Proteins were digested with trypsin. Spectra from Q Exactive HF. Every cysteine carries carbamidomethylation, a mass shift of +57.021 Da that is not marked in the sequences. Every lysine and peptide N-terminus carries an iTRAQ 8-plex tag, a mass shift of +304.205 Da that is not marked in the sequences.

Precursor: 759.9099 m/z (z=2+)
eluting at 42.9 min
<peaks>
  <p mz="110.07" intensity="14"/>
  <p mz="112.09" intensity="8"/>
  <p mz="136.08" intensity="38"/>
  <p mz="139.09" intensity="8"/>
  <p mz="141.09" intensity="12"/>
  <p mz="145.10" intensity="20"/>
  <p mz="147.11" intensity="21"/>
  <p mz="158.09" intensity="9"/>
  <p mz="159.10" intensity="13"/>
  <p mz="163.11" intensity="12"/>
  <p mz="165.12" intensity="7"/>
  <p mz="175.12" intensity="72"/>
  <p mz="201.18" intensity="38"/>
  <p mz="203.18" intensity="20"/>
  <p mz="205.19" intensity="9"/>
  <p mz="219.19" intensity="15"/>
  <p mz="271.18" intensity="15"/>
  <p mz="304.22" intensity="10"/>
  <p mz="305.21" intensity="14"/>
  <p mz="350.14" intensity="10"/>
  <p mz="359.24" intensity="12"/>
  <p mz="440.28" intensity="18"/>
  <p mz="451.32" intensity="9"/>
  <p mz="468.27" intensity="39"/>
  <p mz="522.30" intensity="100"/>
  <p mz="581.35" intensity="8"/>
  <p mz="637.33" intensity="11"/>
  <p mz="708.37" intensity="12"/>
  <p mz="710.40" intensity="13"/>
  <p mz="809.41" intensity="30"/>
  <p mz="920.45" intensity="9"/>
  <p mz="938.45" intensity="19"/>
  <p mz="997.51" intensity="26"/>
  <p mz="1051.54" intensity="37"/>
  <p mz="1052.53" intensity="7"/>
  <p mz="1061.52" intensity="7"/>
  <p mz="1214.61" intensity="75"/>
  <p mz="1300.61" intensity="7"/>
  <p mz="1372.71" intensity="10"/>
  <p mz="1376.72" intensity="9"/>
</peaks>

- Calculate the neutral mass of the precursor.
  First m/z − 1.00728, then × 2: 1517.805 Da.

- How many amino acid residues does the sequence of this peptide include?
  Peptide length = 10 residues.

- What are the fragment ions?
  175.12: y1 +R
359.24: y3 +AI
522.30: y4 +Y
637.33: y5 +D
708.37: y6 +A
809.41: y7 +T
938.45: y8 +E
1051.54: y9 +L
468.27: b1 +Y
581.35: b2 +L
710.40: b3 +E
997.51: b6 +TAD
158.09: y1-17
271.18: y2-17
920.45: y8-18
440.28: a1
350.14: internal ADY
112.09: Imm-R-17
136.08: Imm-Y
305.21: whole tag

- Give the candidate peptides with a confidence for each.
  1) YLETADYAIR, 99%

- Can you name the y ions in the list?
  y1, y3, y4, y5, y6, y7, y8 and y9.

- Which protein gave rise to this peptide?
  AP-2 complex subunit alpha (AP2A1, A0A452G1E3), residues 412 to 421; the same sequence is also encoded elsewhere (other genes: 8).